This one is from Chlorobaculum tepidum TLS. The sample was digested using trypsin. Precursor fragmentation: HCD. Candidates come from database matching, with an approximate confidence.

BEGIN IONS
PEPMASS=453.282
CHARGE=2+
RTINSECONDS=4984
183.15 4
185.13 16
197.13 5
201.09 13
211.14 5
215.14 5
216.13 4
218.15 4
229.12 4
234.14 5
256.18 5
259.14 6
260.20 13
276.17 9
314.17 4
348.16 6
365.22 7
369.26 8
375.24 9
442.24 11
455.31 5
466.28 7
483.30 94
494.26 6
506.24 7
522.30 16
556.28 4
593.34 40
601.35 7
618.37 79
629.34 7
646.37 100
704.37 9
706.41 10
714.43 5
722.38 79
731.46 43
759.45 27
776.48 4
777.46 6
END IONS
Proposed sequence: RVLNYLK
Certainty: 99%
Formula: C42H72N12O10
Monoisotopic mass: 904.5494 Da
Matched intensity: 57%
Backbone bonds with an ion: 6 of 6
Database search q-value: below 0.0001
Taxon: Chlorobaculum tepidum
Precursor neutral mass: 904.549 Da
Order not shown by the fragments: none
Labelled peaks: 260.20 [y2+], 375.24 [y6++], 256.18 [b2+], 369.26 [b3+], 483.30 [b4+], 646.37 [b5+], 759.45 [b6+], 466.28 [b4-NH3+], 629.34 [b5-NH3+], 455.31 [a4+], 618.37 [a5+], 731.46 [a6+]
Probably co-isolated: AEIVEFAK/2 at m/z 453.75, with 201.09 [b2+], 218.15 [y2+], 314.17 [b3+], 365.22 [y3+], 494.26 [y4+], 706.41 [y6+]